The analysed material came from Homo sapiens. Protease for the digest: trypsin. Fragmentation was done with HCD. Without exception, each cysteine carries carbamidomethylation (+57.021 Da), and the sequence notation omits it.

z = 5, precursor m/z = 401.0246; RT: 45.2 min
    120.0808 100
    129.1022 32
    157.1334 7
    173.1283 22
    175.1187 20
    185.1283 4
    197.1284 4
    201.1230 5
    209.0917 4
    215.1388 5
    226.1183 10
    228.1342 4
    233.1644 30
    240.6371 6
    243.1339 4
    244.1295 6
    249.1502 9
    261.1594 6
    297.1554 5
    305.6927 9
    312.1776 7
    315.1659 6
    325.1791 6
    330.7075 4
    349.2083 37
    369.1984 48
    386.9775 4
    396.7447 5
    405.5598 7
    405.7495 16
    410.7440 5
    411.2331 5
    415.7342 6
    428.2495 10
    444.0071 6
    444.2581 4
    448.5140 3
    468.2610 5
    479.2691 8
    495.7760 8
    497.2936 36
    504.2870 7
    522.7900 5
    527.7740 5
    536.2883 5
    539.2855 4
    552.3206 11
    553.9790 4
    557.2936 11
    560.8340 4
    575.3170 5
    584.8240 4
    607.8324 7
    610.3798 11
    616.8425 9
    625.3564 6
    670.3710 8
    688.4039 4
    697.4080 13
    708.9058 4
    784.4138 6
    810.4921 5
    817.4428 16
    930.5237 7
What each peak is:
ion	m/z
y1 +R	175.1187
y2 +H	312.1776
y3 +G	369.1984
y4 +K	497.2936
y4^2+	249.1502
y5 +L	610.3798
y5^2+	305.6927
y6 +S	697.4080
y6^2+	349.2083
y7 +L	810.4921
y7^2+	405.7495
y8^2+ +M(ox)	479.2691
y9^2+ +N	536.2883
b2 +FL	261.1594
b4 +DK	504.2870
b5 +A	575.3170
b6 +L	688.4039
b7 +E	817.4428
b8 +L	930.5237
b9^2+ +N	522.7900
y4-17^2+	240.6371
y7-18^2+	396.7447
y9-17^2+	527.7740
b4-17^2+	244.1295
a2	233.1644
int AL-28	157.1334
int LS-28	173.1283
int AL	185.1283
int LS	201.1230
int LE-28	215.1388
int LN	228.1342
int LE	243.1339
int DKA	315.1659
int LDKA	428.2495
Imm-F	120.0808
Matches:
  FLDKALELNM(ox)LSLKGHR [99%]
Elemental formula: C89H149N25O25S
Theoretical neutral mass: 2000.0877 Da
Precursor mass error: -0.5 ppm
Intensity explained: 72%
Species: Homo sapiens
Neutral mass: 2000.087 Da
Stretches of unproven order: F1-L2, D3-K4